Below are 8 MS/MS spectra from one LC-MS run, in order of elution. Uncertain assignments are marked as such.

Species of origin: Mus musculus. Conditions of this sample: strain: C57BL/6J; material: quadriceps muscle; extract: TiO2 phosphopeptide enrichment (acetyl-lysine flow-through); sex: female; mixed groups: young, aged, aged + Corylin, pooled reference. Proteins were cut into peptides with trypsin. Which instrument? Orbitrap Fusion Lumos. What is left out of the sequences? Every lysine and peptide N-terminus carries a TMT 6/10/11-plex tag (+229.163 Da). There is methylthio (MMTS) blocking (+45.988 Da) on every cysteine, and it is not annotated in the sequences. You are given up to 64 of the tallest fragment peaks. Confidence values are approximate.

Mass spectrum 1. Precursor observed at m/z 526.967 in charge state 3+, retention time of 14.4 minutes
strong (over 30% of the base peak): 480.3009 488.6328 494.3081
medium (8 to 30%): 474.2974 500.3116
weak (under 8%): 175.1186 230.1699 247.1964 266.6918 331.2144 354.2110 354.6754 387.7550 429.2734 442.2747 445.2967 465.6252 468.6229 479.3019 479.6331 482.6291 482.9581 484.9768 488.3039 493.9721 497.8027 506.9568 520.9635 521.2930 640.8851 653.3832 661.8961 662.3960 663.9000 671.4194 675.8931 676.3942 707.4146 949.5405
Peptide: TRHT(+79.97)LEKR
Probability correct: 98%
PTMs: phosphorylation on T4
Bond coverage: 4 of 7
Source protein: Caveolae-associated protein 1 (Cavin1, O54724)
Protein's organism: Mus musculus
Identified fragments:
175.1186	y1+
230.1699	whole tag
266.6918	y2++
331.2144	b1+
354.2110	b4-H3PO4++
387.7550	y4++
429.2734	y5-H3PO4++
494.3081	prec-H3PO4+++
497.8027	y6-H3PO4++
520.9635	prec-H2O+++
521.2930	prec-NH3+++
707.4146	b4-H3PO4+
949.5405	b6-H3PO4+

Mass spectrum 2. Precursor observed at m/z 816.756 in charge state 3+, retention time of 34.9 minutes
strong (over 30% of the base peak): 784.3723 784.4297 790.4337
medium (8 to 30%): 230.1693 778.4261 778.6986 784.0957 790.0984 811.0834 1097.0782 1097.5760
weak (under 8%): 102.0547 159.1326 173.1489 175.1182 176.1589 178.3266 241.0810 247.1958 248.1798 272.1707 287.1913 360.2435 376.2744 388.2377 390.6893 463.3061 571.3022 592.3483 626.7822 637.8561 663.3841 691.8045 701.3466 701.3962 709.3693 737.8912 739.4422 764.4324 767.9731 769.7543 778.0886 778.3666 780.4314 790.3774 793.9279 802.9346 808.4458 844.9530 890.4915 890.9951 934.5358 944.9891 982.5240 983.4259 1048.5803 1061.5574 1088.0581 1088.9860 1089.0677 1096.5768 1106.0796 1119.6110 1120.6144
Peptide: GTGGS(+79.97)ESSKANGLTAESK
Probability correct: 75%
Alternatives: GTGGSES(+79.97)SKANGLTAESK [15%]; GTGGSESS(+79.97)KANGLTAESK [5%]
Identified fragments, assuming the first:
102.0547	imm. E
230.1693	whole tag
287.1913	b1+
360.2435	a2+
376.2744	y1+
388.2377	b2+
463.3061	y2+
571.3022	b5-H3PO4+
592.3483	y3+
663.3841	y4+
764.4324	y5+
784.0957	prec-H3PO4+++
793.9279	b13-H3PO4++
811.0834	prec-NH3+++
890.4915	y13++
890.9951	y13++ isotope
934.5358	y7+
1048.5803	y8+
1119.6110	y9+

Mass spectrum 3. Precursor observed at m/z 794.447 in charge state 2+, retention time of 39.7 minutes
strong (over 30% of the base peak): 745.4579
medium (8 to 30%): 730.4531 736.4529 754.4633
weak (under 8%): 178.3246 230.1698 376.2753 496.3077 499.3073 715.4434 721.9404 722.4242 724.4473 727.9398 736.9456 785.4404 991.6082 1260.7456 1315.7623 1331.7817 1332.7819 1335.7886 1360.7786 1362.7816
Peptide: LSS(+79.97)LRASTSK
Probability correct: 50%
Alternatives: LS(+79.97)SLRASTSK [40%]
Source protein: Small ribosomal subunit protein eS6 (Rps6, P62754)
Protein's organism: Mus musculus
Identified fragments, assuming the first:
230.1698	whole tag
376.2753	y1+
496.3077	y7++
499.3073	b3-H3PO4+
722.4242	y5+
745.4579	prec-H3PO4++
785.4404	prec-H2O++
991.6082	y7+

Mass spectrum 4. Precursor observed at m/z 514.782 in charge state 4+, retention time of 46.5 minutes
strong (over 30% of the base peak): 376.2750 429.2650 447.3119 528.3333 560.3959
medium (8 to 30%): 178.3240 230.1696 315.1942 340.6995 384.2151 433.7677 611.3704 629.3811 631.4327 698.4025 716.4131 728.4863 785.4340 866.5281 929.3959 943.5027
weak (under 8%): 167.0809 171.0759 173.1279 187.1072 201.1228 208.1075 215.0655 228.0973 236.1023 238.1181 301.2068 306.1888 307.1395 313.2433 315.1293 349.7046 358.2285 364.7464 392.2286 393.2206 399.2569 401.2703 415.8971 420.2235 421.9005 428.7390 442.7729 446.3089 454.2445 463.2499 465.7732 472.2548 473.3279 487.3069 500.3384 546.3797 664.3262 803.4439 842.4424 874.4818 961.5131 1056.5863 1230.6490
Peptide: AGAVTSSASLSS(+79.97)PALAK
Probability correct: 90%
Alternatives: AGAVTSSASLS(+79.97)SPALAK [5%]
PTMs: phosphorylation on S12
Bond coverage: 14 of 16
Source protein: Treacle protein (Tcof1, O08784)
Protein's organism: Mus musculus
Identified fragments, assuming the first:
173.1279	int. VT-CO
201.1228	int. VT
230.1696	whole tag
301.2068	b1+
358.2285	b2+
364.7464	y5++
376.2750	y1+
399.2569	y6-H3PO4++
401.2703	a3+
429.2650	b3+
442.7729	y7-H3PO4++
447.3119	y2+
500.3384	a4+
528.3333	b4+
560.3959	y3+
611.3704	b5-H2O+
629.3811	b5+
631.4327	y4+
698.4025	b6-H2O+
716.4131	b6+
728.4863	y5+
785.4340	b7-H2O+
803.4439	b7+
874.4818	b8+
943.5027	b9-H2O+
961.5131	b9+
1056.5863	b10-H2O+
1230.6490	b12-H3PO4+

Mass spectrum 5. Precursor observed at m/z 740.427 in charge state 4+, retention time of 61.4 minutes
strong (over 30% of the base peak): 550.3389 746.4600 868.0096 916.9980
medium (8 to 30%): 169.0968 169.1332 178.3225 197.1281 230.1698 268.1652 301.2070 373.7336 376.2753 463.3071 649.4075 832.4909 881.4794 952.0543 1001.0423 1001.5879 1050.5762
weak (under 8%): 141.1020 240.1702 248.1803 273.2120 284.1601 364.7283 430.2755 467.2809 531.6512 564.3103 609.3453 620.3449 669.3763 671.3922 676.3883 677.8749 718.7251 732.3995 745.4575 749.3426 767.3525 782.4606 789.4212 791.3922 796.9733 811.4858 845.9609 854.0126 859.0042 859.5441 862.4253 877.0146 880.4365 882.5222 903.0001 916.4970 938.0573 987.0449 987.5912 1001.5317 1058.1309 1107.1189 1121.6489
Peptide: APS(+79.97)TTIPKENLAAPAVLPVSSK
Probability correct: 90%
Alternatives: APST(+79.97)TIPKENLAAPAVLPVSSK [10%]
PTMs: phosphorylation on S3
Bond coverage: 15 of 21
Source protein: Nascent polypeptide-associated complex subunit alpha, muscle-specific form (Naca, P70670)
Protein's organism: Mus musculus
Identified fragments, assuming the first:
141.1020	int. AP-CO
169.0968	int. AP
169.1332	int. PV-CO
197.1281	int. PV
230.1698	whole tag
268.1652	int. PAV
273.2120	a1+
284.1601	int. PVS
301.2070	b1+
364.7283	y5-H2O++
373.7336	y5++
376.2753	y1+
430.2755	y6++
463.3071	y2+
467.2809	b3-H3PO4+
550.3389	y3+
649.4075	y4+
669.3763	b5-H3PO4+
732.3995	b9++
746.4600	y5+
749.3426	b5-H2O+
767.3525	b5+
782.4606	b6-H3PO4+
789.4212	b10++
796.9733	b11-H3PO4++
811.4858	int. PKENL
832.4909	b12-H3PO4++
845.9609	b11++
859.5441	y6+
862.4253	b6-H2O+
868.0096	b13-H3PO4++
880.4365	b6+
881.4794	b12++
882.5222	int. PKENLA
916.9980	b13++
952.0543	b15-H3PO4++
1001.0423	b15++
1001.5879	b16-H3PO4++
1050.5762	b16++
1058.1309	b17-H3PO4++
1107.1189	b17++

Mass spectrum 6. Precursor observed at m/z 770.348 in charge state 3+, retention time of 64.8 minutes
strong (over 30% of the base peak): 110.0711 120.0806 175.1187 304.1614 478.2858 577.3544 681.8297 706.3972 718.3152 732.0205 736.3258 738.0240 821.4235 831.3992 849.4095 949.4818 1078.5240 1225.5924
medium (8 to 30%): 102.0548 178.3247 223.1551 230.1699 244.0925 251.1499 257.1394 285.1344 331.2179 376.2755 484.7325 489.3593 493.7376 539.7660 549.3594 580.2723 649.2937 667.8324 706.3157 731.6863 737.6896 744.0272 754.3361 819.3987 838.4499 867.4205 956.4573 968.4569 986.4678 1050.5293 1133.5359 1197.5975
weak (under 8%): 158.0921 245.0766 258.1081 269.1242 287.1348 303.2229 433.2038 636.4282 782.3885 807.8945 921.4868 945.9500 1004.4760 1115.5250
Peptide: TFVEDQEFHISS(+79.97)FEER
Probability correct: 95%
PTMs: phosphorylation on S12
Bond coverage: 13 of 15
Source protein: Titin (Ttn, A2ASS6)
Protein's organism: Mus musculus
Identified fragments:
102.0548	imm. E
110.0711	imm. H
120.0806	imm. F
158.0921	y1-NH3+
175.1187	y1+
223.1551	int. HI-CO
230.1699	whole tag
244.0925	int. DQ
245.0766	int. ED
251.1499	int. HI
257.1394	int. FH-CO
258.1081	int. QE
285.1344	int. FH
287.1348	y2-NH3+
303.2229	a1+
304.1614	y2+
331.2179	b1+
433.2038	y3+
478.2858	b2+
493.7376	y8-H3PO4++
549.3594	a3+
577.3544	b3+
580.2723	y4+
649.2937	y5-H3PO4+
681.8297	b9++
706.3972	b4+
736.3258	y6-H3PO4+
737.6896	prec-H3PO4+++
821.4235	b5+
849.4095	y7-H3PO4+
921.4868	a6+
949.4818	b6+
986.4678	y8-H3PO4+
1050.5293	a7+
1078.5240	b7+
1133.5359	y9-H3PO4+
1197.5975	a8+
1225.5924	b8+

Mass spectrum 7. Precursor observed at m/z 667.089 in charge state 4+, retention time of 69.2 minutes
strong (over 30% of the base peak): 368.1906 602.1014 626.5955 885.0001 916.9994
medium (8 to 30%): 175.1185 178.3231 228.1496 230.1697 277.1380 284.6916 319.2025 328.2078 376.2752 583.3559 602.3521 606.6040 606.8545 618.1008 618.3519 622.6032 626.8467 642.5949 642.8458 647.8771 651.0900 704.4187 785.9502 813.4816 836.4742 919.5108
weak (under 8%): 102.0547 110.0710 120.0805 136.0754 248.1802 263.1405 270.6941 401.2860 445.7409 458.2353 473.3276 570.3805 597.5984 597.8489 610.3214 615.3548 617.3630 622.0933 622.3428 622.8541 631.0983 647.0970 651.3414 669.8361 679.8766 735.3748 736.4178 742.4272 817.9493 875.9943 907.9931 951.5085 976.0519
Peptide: RS(+79.97)LS(+79.97)PTYIELM(+15.99)RPVSELIR
Probability correct: 98%
PTMs: phosphorylation on S2, phosphorylation on S4 and oxidation on M11
Bond coverage: 10 of 18
Source protein: Titin (Ttn, A2ASS6)
Protein's organism: Mus musculus
Identified fragments:
102.0547	imm. E
136.0754	imm. Y
175.1185	y1+
228.1496	b2-H3PO4++
230.1697	whole tag
277.1380	b2++
284.6916	b3-H3PO4++
368.1906	b4-H3PO4++
401.2860	y3+
583.3559	y10-CH4SO++
615.3548	y10++
617.3630	y5+
642.5949	prec-H3PO4++++
642.8458	prec-H3PO4++++ isotope
647.8771	y11-CH4SO++
651.0900	prec-CH4SO++++
651.3414	prec-CH4SO++++ isotope
669.8361	b9-H3PO4++
679.8766	y11++
704.4187	y12-CH4SO++
735.3748	b4-H3PO4+
736.4178	y12++
785.9502	y13-CH4SO++
813.4816	y7+
817.9493	y13++
885.0001	y15-CH4SO++
907.9931	y15-H2O++
916.9994	y15++
951.5085	y16-H3PO4++

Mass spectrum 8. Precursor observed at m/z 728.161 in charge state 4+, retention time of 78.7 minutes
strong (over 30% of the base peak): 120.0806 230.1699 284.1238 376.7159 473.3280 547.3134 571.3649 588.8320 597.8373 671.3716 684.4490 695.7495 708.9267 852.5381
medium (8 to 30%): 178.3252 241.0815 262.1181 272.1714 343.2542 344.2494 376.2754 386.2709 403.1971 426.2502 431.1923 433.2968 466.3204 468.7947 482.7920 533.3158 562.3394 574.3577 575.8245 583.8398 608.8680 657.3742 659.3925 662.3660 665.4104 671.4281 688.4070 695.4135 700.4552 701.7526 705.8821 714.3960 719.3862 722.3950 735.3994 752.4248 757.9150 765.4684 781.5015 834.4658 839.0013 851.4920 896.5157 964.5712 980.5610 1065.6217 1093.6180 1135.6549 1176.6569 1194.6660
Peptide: IVELPAPADFLSLS(+79.97)SETKPK
Probability correct: 90%
Alternatives: IVELPAPADFLSLSS(+79.97)ETKPK [10%]
PTMs: phosphorylation on S14
Bond coverage: 12 of 19
Source protein: Enhancer of mRNA-decapping protein 4 (Edc4, G5E896)
Protein's organism: Mus musculus
Identified fragments, assuming the first:
120.0806	imm. F
230.1699	whole tag
284.1238	int. PAD
343.2542	b1+
376.2754	y1+
431.1923	int. PADF
466.3204	y4++
473.3280	y2+
571.3649	b3+
574.3577	y6++
608.8680	y7-H3PO4++
665.4104	y8-H3PO4++
684.4490	b4+
705.8821	y8-NH3++
708.9267	y9-H3PO4++
714.3960	y8++
757.9150	y9++
765.4684	y10-H3PO4++
781.5015	b5+
839.0013	y11-H3PO4++
852.5381	b6+
896.5157	y12-H3PO4++
980.5610	y14-H3PO4++
1135.6549	b9+